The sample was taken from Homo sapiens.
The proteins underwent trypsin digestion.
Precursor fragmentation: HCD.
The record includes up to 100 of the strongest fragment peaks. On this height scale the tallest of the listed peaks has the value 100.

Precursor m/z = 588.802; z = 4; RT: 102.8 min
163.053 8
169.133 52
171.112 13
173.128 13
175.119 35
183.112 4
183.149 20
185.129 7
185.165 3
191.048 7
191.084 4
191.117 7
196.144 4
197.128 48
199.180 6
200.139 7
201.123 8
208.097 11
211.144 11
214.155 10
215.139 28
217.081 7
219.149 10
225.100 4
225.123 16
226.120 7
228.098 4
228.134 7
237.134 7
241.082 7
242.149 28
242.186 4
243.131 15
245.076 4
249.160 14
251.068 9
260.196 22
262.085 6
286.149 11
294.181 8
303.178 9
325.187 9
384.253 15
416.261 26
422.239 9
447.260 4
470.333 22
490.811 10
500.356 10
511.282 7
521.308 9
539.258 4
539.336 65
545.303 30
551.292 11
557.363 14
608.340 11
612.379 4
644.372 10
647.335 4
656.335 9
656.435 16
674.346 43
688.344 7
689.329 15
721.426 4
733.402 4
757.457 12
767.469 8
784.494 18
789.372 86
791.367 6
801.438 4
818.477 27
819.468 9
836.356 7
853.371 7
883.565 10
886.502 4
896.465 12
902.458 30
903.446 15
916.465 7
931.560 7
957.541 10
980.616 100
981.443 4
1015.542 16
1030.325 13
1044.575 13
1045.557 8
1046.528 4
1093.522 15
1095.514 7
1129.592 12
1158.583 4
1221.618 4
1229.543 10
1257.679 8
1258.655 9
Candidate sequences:
  LQLEETDHQKNLLDEELQR as its M+1 isotope	very likely
Mods: none | Formula: C99H163N29O37 | Calculated mass: 2350.1765 Da | Intensity explained: 27% | Bonds covered: 11 of 18 | Taxon: Homo sapiens
Peaks accounted for: y1 = 175.119; a2 = 214.155; b2-NH3 = 225.123; b2 = 242.149; y2-NH3 = 286.149; y2 = 303.178; y3 = 416.261; y4 = 545.303; y5-H2O = 656.335; y5 = 674.346; y6 = 789.372; y7 = 902.458; y8 = 1015.542; y9 = 1129.592; y10 = 1257.679